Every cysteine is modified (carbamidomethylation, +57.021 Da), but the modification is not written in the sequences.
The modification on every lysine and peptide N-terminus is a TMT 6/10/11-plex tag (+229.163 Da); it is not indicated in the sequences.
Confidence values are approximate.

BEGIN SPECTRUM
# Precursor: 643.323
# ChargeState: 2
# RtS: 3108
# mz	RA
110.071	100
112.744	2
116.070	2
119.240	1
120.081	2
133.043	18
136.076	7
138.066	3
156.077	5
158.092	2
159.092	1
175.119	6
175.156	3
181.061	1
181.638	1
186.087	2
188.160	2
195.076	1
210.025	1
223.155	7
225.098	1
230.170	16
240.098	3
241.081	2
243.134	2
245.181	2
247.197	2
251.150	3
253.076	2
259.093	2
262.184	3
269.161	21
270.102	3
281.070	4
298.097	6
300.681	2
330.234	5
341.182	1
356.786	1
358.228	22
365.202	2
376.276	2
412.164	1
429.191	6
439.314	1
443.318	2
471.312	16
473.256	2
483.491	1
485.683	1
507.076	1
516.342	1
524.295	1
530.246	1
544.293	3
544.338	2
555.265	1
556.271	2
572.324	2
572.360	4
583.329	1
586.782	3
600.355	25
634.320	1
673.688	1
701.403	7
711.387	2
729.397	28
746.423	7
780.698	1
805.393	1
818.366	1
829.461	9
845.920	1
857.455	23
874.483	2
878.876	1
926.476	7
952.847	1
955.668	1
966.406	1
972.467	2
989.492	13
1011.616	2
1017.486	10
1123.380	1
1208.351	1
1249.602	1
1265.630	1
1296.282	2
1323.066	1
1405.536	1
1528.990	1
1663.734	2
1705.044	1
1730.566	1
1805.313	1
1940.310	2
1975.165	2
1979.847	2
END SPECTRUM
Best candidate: QLEEQCHI
Probability: 99%
Alternatives: none found
PTMs: only the fixed ones
Share of listed intensity explained: 70%
Cleavages seen: 6 of 7
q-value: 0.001
Source protein: Beta-lactoglobulin (LGB, P02754)
Protein positions: 171-178
Neutral mass: 1284.631 Da
Peptide ends: one end was not made by the enzyme
Residues whose order the peaks leave open: H7-I8
Fragment ions:
269.16 → y2
429.19 → y3
358.23 → b1
471.31 → b2
600.36 → b3
729.40 → b4
857.46 → b5
1017.49 → b6
251.15 → y2-18
583.33 → b3-17
711.39 → b4-18
330.23 → a1
443.32 → a2
572.36 → a3
701.40 → a4
829.46 → a5
989.49 → a6
634.32 → p-18^2
241.08 → int EE-18
243.13 → int LE
259.09 → int EE
270.10 → int CH-28
298.10 → int CH
110.07 → imm H
133.04 → imm C(cam)
230.17 → tag ion

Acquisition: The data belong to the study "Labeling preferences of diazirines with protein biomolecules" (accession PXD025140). Derived from Homo sapiens. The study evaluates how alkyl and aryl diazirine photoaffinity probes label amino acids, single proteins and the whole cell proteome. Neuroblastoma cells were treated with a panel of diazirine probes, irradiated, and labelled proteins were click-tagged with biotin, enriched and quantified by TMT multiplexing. For digestion, trypsin was used. Run on Orbitrap Fusion, fragmented with HCD.